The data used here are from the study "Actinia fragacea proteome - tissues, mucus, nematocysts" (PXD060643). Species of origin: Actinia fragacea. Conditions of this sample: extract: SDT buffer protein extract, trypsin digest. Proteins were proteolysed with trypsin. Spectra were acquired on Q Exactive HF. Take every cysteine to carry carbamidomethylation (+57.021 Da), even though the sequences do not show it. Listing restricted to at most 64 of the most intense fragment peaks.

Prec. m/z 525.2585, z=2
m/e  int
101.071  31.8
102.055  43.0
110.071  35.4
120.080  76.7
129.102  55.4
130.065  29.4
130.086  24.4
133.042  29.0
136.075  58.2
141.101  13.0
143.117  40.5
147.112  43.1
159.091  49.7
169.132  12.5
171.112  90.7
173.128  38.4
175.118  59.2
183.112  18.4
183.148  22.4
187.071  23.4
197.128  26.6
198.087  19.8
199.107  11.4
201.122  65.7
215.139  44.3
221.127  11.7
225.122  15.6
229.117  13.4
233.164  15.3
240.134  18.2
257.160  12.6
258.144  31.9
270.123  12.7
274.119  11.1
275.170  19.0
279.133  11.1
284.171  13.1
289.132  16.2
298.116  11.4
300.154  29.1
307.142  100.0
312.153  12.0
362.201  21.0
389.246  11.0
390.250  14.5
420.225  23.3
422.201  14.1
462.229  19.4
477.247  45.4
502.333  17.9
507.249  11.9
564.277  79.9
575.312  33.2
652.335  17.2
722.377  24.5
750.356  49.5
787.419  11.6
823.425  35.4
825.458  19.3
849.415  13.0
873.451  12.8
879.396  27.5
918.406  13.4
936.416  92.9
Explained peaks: 102.055 is Imm-E | 129.102 is y1-18 | 130.086 is y1-17 | 133.042 is Imm-C(cam) | 143.117 is a2 | 147.112 is y1 | 159.091 is Imm-W | 171.112 is b2 | 240.134 is int(SGL-18) | 258.144 is int(SGL) | 289.132 is y2-18 | 300.154 is b3 | 307.142 is y2 | 420.225 is y3 | 477.247 is y4 | 564.277 is y5 | 750.356 is y6 | 879.396 is y7 | 918.406 is y8-18 | 936.416 is y8
Best candidate: LGEWSGLCK (confident)
Modifications: only the fixed ones | Intensity explained: 47% | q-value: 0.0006 | Neutral mass: 1048.502 Da | Order not fixed by the main ion series: none